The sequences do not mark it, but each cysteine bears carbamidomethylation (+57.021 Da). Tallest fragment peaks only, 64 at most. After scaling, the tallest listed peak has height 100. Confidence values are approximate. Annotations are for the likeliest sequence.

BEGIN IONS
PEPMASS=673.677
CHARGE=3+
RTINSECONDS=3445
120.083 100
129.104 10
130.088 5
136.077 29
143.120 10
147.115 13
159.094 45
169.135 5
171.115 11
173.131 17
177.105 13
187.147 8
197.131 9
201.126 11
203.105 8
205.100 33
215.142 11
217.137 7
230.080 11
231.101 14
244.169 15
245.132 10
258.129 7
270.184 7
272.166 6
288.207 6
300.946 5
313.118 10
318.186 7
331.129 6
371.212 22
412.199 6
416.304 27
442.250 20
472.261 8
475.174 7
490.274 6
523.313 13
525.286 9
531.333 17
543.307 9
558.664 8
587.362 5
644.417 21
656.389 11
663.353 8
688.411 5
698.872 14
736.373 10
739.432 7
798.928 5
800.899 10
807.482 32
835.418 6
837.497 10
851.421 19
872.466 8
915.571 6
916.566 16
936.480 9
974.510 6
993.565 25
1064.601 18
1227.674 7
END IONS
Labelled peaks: 147.12 y1 +K, 416.30 y3 +LR, 531.33 y4 +D, 644.42 y5 +L, 807.48 y6 +Y, 993.57 y7 +W, 1064.60 y8 +A, 1227.67 y9 +Y, 736.37 y11++ +ED, 800.90 y12++ +E, 851.42 y13++ +T, 936.48 y15++ +GL, 205.10 b2 +FG, 318.19 b3 +L, 129.10 y1-H2O, 130.09 y1-NH3, 177.11 a2, 143.12 GL-CO internal, 171.12 GL internal, 187.15 LT-CO internal, 197.13 LT-H2O internal, 203.11 TE-CO internal, 215.14 LT internal, 231.10 TE internal, 258.13 AW internal, 272.17 GLT internal, 475.17 TEED internal, 120.08 immonium F, 136.08 immonium Y, 159.09 immonium W
First choice: FGLTEEDYAWYLDLRK
Match confidence: secure
PTMs: none | Calculated monoisotopic mass: 2017.9785 Da | Matched intensity: 63% | Bonds covered: 13 of 15 | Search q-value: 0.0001 | Source protein: Asparagine--tRNA ligase (asnS, A0AAW9KA48) | Residues: 376-391

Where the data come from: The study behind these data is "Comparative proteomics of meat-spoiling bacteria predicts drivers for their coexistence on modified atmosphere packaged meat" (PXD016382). Recorded for this sample: material: bacterial cells; medium: meat simulation medium; time: exponential growth phase. Proteins were digested with trypsin. Fragmentation: HCD; instrument: Q Exactive HF-X.